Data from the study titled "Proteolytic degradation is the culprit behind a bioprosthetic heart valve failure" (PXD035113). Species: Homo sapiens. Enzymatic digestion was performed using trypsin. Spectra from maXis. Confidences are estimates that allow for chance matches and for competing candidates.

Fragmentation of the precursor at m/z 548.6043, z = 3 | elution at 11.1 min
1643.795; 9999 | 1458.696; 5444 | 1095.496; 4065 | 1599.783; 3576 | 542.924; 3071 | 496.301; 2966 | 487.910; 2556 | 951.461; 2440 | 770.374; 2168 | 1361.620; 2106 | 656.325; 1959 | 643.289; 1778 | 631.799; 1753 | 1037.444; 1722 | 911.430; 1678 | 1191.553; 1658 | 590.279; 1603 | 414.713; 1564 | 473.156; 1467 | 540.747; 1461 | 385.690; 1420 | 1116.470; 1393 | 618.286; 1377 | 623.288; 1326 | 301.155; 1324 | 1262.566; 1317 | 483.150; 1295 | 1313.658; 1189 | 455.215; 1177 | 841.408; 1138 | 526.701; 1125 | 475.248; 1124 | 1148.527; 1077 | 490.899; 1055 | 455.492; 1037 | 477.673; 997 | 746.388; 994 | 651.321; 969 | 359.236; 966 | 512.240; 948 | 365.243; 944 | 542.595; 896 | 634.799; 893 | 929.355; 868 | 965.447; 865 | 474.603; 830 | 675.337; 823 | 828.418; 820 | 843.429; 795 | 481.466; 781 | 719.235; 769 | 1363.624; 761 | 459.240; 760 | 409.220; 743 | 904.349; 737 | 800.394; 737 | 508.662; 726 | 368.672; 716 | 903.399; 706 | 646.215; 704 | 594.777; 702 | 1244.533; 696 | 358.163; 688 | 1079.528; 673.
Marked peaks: int(VEE) at 358.16, y(3) at 359.24, y(6) 2+ at 385.69, int(PVEE) at 455.22, y(4) at 496.30, precursor-H2O 3+ at 542.60, precursor-NH3 3+ at 542.92, b(10) 2+ at 643.29, y(5) at 656.33, y(6) at 770.37, y(7) at 841.41, y(9)-NH3 at 1116.47, b(9) at 1148.53, y(10)-H2O at 1244.53, y(10) at 1262.57, y(11) at 1361.62, y(12) at 1458.70, precursor at 1643.80
Candidate sequences:
* [+57.0215]-KPVEEYANC[+57.0215]HLAR, probability 55%
* K[+57.0215]PVEEYANC[+57.0215]HLAR, probability 30%
* something else, probability 15%
Too few site-determining ions to place the modification firmly.
Protein's organism: Homo sapiens